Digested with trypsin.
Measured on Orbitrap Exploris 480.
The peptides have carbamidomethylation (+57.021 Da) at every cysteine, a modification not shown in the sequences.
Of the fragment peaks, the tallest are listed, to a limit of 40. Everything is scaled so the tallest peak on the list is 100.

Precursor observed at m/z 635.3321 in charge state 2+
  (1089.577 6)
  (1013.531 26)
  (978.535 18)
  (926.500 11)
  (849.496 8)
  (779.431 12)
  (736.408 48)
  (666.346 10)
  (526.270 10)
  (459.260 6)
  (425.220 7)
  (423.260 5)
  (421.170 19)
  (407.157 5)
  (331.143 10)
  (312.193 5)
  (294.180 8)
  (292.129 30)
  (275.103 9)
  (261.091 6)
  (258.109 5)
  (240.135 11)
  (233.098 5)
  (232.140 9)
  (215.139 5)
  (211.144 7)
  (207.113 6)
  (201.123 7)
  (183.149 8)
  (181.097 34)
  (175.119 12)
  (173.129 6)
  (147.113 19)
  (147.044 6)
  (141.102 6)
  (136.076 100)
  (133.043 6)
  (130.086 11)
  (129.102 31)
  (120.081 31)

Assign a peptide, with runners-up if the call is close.
YQEIPLTFMK, probability 99%

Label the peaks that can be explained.
imm. Y = 136.076; y6 = 736.408; y1-H2O = 129.102; imm. F = 120.081; b2 = 292.129; y1 = 147.113; b3 = 421.170; y8 = 978.535; y1-NH3 = 130.086; y4 = 526.270; b2-NH3 = 275.103; int(IP-CO) = 183.149; y7 = 849.496; int(PLT-H2O) = 294.180; int(IP) = 211.144; y3 = 425.220; int(PLTF) = 459.260; y9-NH3 = 1089.577; int(LT) = 215.139; int(QE) = 258.109; int(PLT) = 312.193
Looks chimeric with: GSISFINEYIK, charge 2, m/z 635.84; its peaks: y3 = 423.260; y5 = 666.346; y6 = 779.431; y7 = 926.500; y8 = 1013.531